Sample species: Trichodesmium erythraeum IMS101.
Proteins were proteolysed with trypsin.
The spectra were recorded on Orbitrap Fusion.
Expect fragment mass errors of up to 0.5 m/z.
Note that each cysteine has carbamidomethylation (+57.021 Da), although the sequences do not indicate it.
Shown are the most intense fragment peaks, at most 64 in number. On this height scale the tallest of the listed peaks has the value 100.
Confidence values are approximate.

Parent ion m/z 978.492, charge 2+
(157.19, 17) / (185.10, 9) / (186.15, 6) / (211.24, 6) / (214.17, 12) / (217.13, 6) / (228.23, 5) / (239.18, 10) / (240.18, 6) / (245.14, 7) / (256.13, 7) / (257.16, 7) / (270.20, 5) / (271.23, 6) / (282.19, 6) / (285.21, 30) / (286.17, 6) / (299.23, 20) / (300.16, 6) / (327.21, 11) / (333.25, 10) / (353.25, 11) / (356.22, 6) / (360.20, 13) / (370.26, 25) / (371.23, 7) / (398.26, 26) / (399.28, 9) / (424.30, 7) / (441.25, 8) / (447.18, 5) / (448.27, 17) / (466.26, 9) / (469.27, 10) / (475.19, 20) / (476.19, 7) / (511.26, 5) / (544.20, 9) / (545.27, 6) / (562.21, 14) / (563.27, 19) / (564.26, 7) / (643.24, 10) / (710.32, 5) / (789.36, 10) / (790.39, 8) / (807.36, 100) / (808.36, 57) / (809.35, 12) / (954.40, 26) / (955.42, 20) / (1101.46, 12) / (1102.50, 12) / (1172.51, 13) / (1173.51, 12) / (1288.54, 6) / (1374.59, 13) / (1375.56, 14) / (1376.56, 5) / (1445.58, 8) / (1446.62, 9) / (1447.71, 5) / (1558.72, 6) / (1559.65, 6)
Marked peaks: 333.25 = y3 +SVK, 448.27 = y4 +D, 563.27 = y5 +D, 710.32 = y6 +F, 807.36 = y7 +P, 954.40 = y8 +F, 1101.46 = y9 +F, 1172.51 = y10 +A, 1374.59 = y12 +SD, 1445.58 = y13 +A, 1558.72 = y14 +L, 185.10 = b2 +AI, 299.23 = b4 +GG, 398.26 = b5 +V, 511.26 = b6 +L, 228.23 = y2-H2O, 789.36 = y7-H2O, 157.19 = a2, 214.17 = a3, 271.23 = a4, 370.26 = a5, 399.28 = b5 isotope, 808.36 = y7 isotope, 955.42 = y8 isotope, 1559.65 = y14 isotope
Assignment: AIGGVLASDAFFPFDDSVK
Estimated confidence: 0.99
Mods: none
Formula: C91H134N20O28
Explained intensity: 56%
Bonds covered: 13 of 18
Taxon: Trichodesmium erythraeum
Measured neutral mass: 1954.969 Da
Order not shown by the fragments: A1-I2, S8-D9, S17-K19